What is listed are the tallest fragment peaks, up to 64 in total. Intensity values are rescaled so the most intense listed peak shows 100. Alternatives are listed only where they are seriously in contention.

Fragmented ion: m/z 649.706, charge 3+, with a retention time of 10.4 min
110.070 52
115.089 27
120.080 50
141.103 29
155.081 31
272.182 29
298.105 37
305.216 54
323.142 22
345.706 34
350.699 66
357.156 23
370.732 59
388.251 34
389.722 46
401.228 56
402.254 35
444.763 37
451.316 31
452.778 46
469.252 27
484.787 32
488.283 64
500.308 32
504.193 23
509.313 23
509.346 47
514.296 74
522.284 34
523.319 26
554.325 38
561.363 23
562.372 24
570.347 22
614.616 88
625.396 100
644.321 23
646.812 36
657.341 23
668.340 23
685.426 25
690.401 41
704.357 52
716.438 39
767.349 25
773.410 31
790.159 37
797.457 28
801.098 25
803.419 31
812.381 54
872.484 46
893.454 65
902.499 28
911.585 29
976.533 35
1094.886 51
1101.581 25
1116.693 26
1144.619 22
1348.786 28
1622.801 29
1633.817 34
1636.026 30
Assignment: K[+304.2071]QELELVVSELEAR
Conf.: more likely than not
Lower-ranked matches: -
Fragment annotation:
* 272.182 = b2-H2O++
* 305.216 = intact tag
* 345.706 = b3++
* 402.254 = b4++
* 488.283 = y4+
* 523.319 = b6++
* 561.363 = b2+
* 690.401 = b3+
* 704.357 = y6+
* 803.419 = y7+
* 902.499 = y8+
* 1144.619 = y10+

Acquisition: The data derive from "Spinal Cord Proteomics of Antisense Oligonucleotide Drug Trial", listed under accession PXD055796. The biological source of the sample is Homo sapiens. Conditions of this sample: run type: fraction series; material: spinal cord tissue; extract: high-pH reversed-phase peptide fraction; fraction: 58. Protease used: trypsin. Acquisition details: instrument Orbitrap Astral, fragmentation HCD.